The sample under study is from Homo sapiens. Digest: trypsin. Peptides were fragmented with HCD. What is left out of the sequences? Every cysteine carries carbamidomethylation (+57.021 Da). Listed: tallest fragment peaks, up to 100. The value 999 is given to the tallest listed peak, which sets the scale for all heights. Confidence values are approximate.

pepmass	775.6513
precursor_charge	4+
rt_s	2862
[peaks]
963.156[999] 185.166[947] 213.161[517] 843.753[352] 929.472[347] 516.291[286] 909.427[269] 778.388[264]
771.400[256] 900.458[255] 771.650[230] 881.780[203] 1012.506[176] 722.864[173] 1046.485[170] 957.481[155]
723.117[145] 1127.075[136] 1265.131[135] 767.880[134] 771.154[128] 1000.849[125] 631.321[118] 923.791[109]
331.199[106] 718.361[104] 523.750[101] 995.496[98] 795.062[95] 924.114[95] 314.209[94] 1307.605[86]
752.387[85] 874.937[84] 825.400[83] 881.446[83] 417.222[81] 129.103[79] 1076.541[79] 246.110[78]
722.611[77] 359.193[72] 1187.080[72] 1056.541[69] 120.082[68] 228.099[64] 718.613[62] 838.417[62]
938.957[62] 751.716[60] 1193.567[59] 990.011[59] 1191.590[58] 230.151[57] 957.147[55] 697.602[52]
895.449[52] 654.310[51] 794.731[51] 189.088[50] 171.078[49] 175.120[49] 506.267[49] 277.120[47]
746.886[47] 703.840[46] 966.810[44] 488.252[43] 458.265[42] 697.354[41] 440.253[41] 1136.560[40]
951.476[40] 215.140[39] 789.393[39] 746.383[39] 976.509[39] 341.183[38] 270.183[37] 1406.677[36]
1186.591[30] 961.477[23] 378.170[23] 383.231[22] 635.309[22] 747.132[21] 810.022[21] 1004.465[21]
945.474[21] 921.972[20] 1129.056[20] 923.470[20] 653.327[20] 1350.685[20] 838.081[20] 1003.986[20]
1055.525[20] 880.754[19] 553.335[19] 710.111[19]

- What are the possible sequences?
  1) VLTSGIFETKFQVDKVNFHMFDVGGQR: secure, 99%

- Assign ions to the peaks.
  175.120 y1, 417.222 y4, 516.291 y5, 631.321 y6, 778.388 y7, 909.427 y8, 1046.485 y9, 523.750 y9++, 1193.567 y10, 1307.605 y11, 654.310 y11++, 1406.677 y12, 703.840 y12++, 767.880 y13++, 825.400 y14++, 874.937 y15++, 938.957 y16++, 1012.506 y17++, 1076.541 y18++, 1127.075 y19++, 751.716 y19+++, 1191.590 y20++, 794.731 y20+++, 1265.131 y21++, 843.753 y21+++, 881.446 y22+++, 900.458 y23+++, 929.472 y24+++, 697.354 y24++++, 963.156 y25+++, 722.611 y25++++, 1000.849 y26+++, 213.161 b2, 314.209 b3, 458.265 b5, 1003.986 y17-NH3++, 383.231 b4-H2O, 440.253 b5-H2O, 553.335 b6-H2O, 185.166 a2, 771.154 precursor-H2O++++, 771.400 precursor-NH3++++, 171.078 int. TS-H2O, 189.088 int. TS, 215.140 int. LT, 228.099 int. TSG-H2O, 230.151 int. TK, 246.110 int. TSG, 277.120 int. FE, 341.183 int. ETK-H2O, 359.193 int. ETK, 378.170 int. FET, 506.267 int. FETK, 120.082 immonium F, 697.602 y24++++ isotope, 722.864 y25++++ isotope, 723.117 y25++++ 2nd isotope, 771.650 precursor-NH3++++ isotope, 795.062 y20+++ isotope, 881.780 y22+++ isotope